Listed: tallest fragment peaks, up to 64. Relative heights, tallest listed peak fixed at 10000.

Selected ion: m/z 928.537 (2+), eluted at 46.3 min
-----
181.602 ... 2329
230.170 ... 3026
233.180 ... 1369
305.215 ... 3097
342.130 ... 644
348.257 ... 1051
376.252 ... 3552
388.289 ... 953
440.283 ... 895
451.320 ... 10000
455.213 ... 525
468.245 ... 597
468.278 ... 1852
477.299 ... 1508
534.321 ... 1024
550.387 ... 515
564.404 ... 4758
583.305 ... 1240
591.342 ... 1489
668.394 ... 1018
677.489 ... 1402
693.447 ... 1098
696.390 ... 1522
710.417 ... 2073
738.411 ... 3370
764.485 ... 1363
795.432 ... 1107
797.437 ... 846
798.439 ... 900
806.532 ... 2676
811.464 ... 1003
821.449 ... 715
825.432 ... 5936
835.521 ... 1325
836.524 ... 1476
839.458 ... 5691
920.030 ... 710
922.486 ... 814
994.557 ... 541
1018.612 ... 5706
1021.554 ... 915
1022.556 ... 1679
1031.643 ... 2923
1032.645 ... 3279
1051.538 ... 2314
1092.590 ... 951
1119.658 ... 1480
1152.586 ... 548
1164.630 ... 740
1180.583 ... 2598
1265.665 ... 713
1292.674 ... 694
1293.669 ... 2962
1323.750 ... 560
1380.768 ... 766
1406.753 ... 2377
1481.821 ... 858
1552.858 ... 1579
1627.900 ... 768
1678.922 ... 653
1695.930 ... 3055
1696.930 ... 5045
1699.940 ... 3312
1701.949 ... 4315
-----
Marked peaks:
  451.320 y1
  564.404 y2
  693.447 y3
  764.485 y4
  835.521 y5
  1031.643 y7
  468.278 b1
  583.305 b2
  696.390 b3
  825.432 b4
  922.486 b5
  1021.554 b6
  1092.590 b7
  1292.674 b9
  440.283 a1
  668.394 a3
  797.437 a4
  920.030 parent-NH3^2
  455.213 S[+27.9949]LEP internal
  468.245 PVAAE internal
  305.215 tag ion
  1032.645 y7 13C
Best match: [+304.2071]-YS[+27.9949]LEPVAAELK[+304.2071] (prob. 90%)
Mods: a TMTpro tag on the N-terminus, formylation on S2 and a TMTpro tag on K11 | Chemical formula: C73[13C]14H140N14[15N]4O25 | Intensity explained: 37% | Bond coverage: 10 of 10 | Measured neutral mass: 1855.059 Da | Residues the ladder does not order: none

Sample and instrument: The biological material was derived from Mus musculus. Sample conditions: multiplex: pooled TMTpro-16plex channels of mixed experimental conditions. The peptides come from proteins digested with trypsin. Instrument: Orbitrap Eclipse, HCD.